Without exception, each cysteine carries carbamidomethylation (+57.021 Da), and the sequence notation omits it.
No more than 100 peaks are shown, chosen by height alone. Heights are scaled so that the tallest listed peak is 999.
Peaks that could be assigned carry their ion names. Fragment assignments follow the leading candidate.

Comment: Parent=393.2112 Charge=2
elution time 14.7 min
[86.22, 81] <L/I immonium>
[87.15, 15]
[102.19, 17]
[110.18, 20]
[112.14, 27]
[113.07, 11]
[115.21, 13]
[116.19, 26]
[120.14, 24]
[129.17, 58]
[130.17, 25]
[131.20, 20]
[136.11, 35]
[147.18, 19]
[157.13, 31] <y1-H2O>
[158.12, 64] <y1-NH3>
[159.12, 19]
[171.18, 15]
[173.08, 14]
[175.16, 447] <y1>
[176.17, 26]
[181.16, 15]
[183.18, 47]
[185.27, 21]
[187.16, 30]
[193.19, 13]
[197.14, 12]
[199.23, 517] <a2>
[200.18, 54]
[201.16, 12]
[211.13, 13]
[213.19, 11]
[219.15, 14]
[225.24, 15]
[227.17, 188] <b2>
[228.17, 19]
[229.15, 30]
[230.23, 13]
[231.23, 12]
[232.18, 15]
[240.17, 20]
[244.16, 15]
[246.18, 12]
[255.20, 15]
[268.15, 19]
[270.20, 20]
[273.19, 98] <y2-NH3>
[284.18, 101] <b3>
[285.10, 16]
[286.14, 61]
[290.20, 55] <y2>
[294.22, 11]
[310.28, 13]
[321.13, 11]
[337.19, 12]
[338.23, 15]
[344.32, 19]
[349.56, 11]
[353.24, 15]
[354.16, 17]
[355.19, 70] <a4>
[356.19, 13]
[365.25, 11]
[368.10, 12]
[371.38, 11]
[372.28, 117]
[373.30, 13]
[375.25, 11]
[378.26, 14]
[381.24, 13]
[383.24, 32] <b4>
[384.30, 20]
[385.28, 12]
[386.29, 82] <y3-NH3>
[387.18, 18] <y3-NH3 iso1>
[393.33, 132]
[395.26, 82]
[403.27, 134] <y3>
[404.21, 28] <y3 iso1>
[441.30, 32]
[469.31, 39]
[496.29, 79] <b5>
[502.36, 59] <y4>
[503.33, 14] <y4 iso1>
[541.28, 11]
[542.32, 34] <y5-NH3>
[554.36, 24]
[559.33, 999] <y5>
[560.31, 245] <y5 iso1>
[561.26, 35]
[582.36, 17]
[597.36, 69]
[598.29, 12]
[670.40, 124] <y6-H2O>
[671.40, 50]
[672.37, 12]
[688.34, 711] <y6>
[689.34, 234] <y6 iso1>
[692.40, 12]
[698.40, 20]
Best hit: PEGVIDR [99%]
Mods: none
Backbone bonds with an ion: 6 of 6
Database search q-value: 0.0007
Neutral mass: 784.408 Da
Cleavage: one end was not made by the enzyme
Order not shown by the fragments: none

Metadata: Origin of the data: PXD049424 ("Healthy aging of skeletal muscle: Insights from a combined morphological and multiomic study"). The sample derives from Homo sapiens. Experimental condition: material: skeletal muscle biopsy; clinical group: healthy (no neuromuscular disorder); extract: whole tissue protein lysate, tryptic digest. Proteins were subjected to digestion with trypsin. For these measurements the instrument was Orbitrap Fusion Lumos and fragmentation was done by HCD. Expect fragment mass errors of up to 0.5 m/z.